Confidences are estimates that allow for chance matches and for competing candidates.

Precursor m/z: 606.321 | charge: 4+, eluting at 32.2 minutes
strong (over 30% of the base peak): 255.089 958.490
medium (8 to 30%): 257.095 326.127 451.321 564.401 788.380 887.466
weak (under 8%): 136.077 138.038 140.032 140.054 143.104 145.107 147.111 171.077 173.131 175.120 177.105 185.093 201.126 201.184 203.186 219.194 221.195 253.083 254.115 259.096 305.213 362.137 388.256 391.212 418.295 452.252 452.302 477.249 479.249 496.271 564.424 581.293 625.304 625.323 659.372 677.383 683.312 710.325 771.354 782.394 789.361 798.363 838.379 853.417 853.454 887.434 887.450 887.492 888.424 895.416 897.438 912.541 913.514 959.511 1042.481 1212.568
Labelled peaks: 451.32 = y1 | 564.40 = y2 | 452.25 = b1 | 581.29 = b2 | 710.33 = b3 | 838.38 = b4 | 895.42 = b5 | 1042.48 = b6 | 305.21 = tag ion
Peptide matches:
1. (+304.21)-M(+15.99)EEQGFESTTVADILK(+304.21) - 90%
Theoretical neutral mass: 2421.2559 Da
Matched intensity: 14%
Bond coverage: 8 of 15
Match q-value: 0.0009
Species: Arachis hypogaea
Precursor neutral mass: 2421.255 Da
Order not fixed by the main ion series: E7-I14

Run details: The sample was sourced from Arachis hypogaea. Sample details: run type: fraction series; material: shell; extract: high-pH reversed-phase peptide fraction; itraq channels: mixed treatment conditions. Proteins were subjected to digestion with trypsin. Acquisition instrument: TripleTOF 5600.